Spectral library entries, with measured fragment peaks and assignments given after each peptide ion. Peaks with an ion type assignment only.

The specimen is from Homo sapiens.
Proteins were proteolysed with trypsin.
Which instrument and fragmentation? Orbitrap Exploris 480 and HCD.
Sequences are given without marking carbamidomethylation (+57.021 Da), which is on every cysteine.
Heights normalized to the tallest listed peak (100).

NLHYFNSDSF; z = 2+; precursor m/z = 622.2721
    110.07 | 45 imm(H)
    120.08 | 100 imm(F)
    136.08 | 62 imm(Y)
    166.09 | 81 y1
    200.14 | 16 a2
    202.08 | 5 int. NS
    203.07 | 10 int. SD
    235.11 | 8 y2-H2O
    253.12 | 37 y2
    273.14 | 7 int. HY-CO
    301.13 | 15 int. HY
    347.18 | 15 b3-H2O
    365.19 | 50 b3
    430.19 | 7 b7-NH3^2
    448.20 | 6 int. HYF
    528.26 | 25 b4
    675.33 | 10 b5
    789.37 | 10 b6
    876.40 | 5 b7
    974.40 | 5 b8-NH3
    991.43 | 10 b8
Match confidence: 99%

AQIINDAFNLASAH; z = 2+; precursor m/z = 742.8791
    110.07 | 9 imm(H)
    120.08 | 12 imm(F)
    156.08 | 19 y1
    183.08 | 21 b2-NH3
    200.10 | 100 b2
    227.11 | 6 y2
    313.18 | 23 b3
    314.15 | 14 y3
    385.18 | 11 y4
    612.31 | 9 y6
    759.38 | 5 y7
    830.41 | 8 y8
    945.44 | 6 y9
    1059.48 | 13 y10
Match confidence: 99%

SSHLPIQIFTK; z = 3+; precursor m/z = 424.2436
    110.07 | 33 imm(H)
    116.07 | 25 y2-NH3^2
    120.08 | 100 imm(F)
    129.10 | 38 y1-H2O
    130.09 | 25 y1-NH3
    147.11 | 69 y1
    230.15 | 16 y2-H2O
    248.16 | 74 y2
    249.12 | 16 int. FT
    251.15 | 22 int. HL
    261.64 | 24 b5^2
    312.13 | 73 b3
    377.22 | 20 y3-H2O
    395.23 | 59 y3
    508.31 | 55 y4
    522.27 | 55 b5
    619.34 | 58 y5-NH3
    635.35 | 44 b6
    636.37 | 42 y5
Match confidence: 98%